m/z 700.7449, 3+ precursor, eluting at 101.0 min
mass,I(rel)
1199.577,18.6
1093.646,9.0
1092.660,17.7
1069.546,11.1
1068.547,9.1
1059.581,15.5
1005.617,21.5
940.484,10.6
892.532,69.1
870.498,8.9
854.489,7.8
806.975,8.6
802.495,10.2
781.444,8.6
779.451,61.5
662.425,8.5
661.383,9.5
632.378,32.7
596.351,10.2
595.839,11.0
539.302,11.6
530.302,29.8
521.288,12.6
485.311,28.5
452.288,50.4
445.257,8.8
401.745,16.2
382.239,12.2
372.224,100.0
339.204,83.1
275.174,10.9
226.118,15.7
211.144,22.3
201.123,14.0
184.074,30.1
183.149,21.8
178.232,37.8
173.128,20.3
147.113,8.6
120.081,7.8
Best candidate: (+26)-IAQLPLTGSTSIIFFLPQK - 90%
Mods: an acetaldehyde adduct on the N-terminus; Explained intensity: 66%; Bonds covered: 13 of 18; Source protein: Pigment epithelium-derived factor (SERPINF1, Q95121); Measured neutral mass: 2099.213 Da; Order taken from the database: I1-A2, P5-L6, T7-T10
Peak assignments: y3 (372.224); b3 (339.204); y7 (892.532); y6 (779.451); b4 (452.288); y5 (632.378); y4 (485.311); b2 (211.144); a2 (183.149); y8 (1005.617); int. SI-CO (173.128); y9 (1092.660); int. PQ (226.118); int. SI (201.123); y2 (275.174); y1 (147.113); b6 (662.425); immonium F (120.081)

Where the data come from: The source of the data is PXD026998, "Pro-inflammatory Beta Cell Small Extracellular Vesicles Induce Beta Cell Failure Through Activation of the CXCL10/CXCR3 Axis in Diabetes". Species of origin: Mus musculus. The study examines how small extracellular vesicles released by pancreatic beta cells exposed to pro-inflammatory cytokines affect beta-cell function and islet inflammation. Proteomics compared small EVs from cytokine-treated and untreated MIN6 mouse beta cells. Recorded for this sample: strain: MIN6; material: small extracellular vesicles from beta cells; treatment: pro-inflammatory cytokines. Protease used: trypsin. Setup: Orbitrap Fusion Lumos, HCD.